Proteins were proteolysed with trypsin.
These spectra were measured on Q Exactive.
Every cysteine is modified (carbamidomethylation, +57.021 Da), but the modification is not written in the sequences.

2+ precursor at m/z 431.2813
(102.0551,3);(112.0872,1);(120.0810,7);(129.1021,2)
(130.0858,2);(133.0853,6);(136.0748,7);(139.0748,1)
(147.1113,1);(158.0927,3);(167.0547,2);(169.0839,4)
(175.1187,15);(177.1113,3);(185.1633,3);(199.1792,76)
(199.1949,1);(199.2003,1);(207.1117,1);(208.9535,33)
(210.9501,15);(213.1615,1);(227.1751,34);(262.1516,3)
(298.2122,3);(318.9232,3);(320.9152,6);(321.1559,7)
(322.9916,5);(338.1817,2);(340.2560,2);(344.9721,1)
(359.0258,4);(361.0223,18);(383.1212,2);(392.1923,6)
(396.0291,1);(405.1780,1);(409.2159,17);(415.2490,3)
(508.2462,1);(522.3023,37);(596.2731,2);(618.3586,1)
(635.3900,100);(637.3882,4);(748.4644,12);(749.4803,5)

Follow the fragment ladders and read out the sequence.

The precursor, m/z 431.2813 with charge state 2+, has neutral mass 860.548 Da.

y series read C-terminus first; origin at water plus a proton (19.018):
y1 175.1187: +156.1009 = R
y2 338.1817: +163.0630 = Y
y3 409.2159: +71.0342 = A
y4 522.3023: +113.0864 = L/I
y5 635.3900: +113.0877 = L/I
y6 748.4644: +113.0744 = L/I
Subtract the last y ion from the whole peptide (MH+): 113.09 = L/I

From the N-terminus, the b series, with one proton (1.007) as its origin:
b2 227.1751: +226.1678 = possibly L/I + L/I
b3 340.2560: +113.0809 = L/I

Spectrum assigned to IIIIAYR (calc. 860.548 Da). These steps cannot tell L from I.

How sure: 99%
Peak annotations: 112.0872 [imm R-NH3]; 136.0748 [imm Y]; 158.0927 [y1-NH3+]; 175.1187 [y1+]; 199.1792 [a2+]; 227.1751 [b2+]; 298.2122 [internal IIA]; 321.1559 [y2-NH3+]; 338.1817 [y2+]; 340.2560 [b3+]; 392.1923 [y3-NH3+]; 409.2159 [y3+]; 522.3023 [y4+]; 618.3586 [y5-NH3+]; 635.3900 [y5+]; 748.4644 [y6+]